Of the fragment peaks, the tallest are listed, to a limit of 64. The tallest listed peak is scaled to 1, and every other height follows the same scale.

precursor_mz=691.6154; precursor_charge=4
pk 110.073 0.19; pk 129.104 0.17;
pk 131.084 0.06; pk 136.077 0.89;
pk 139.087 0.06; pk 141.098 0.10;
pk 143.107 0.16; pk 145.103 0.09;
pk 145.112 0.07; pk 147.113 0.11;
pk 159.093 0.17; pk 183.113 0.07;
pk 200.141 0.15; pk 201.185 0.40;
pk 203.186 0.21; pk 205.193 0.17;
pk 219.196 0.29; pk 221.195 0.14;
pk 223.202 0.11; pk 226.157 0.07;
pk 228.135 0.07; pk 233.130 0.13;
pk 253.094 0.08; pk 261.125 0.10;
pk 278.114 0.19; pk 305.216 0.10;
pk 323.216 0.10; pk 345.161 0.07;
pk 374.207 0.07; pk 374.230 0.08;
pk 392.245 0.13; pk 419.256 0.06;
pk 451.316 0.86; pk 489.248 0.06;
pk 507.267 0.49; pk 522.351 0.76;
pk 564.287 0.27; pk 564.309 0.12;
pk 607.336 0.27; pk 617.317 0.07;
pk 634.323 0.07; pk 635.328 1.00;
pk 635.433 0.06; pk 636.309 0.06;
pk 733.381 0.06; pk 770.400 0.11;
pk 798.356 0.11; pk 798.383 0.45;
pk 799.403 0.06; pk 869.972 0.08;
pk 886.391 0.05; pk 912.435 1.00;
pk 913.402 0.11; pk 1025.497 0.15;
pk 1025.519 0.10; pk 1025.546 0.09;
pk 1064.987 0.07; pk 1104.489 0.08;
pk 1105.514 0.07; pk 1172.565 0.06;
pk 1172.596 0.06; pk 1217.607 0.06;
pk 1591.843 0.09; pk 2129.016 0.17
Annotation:
451.32 → y1 +K[iTRAQ8plex]
522.35 → y2 +A
635.43 → y3 +L
1591.84 → y12
869.97 → y13++ +F
392.25 → b1 +[iTRAQ8plex]-S
507.27 → b2 +D
564.29 → b3 +G
635.33 → b4 +A
798.38 → b5 +Y
912.44 → b6 +N
1025.52 → b7 +I
1172.60 → b8 +F
2129.02 → b17
617.32 → b4-H2O
607.34 → a4
770.40 → a5
228.14 → int NI
278.11 → int YN
136.08 → imm(Y)
Match: [iTRAQ8plex]-SDGAYNIFANDRESIGNLAK[iTRAQ8plex] (99%)
PTMs: an iTRAQ 8-plex tag on the N-terminus and an iTRAQ 8-plex tag on K20; Chemical formula: C106[13C]14H191N33[15N]2O39; Precursor mass error: -4.5 ppm; Bond coverage: 11 of 19; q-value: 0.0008; Precursor neutral mass: 2762.432 Da; Order taken from the database: A9-N17

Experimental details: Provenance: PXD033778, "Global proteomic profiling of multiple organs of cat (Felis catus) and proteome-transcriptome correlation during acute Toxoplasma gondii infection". The sample was obtained from Felis catus. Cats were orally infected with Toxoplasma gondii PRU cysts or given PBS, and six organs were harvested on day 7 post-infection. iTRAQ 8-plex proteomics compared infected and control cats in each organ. Conditions of this sample: time: 7 days post-infection. Digestion protease: trypsin. Data were collected on TripleTOF 5600.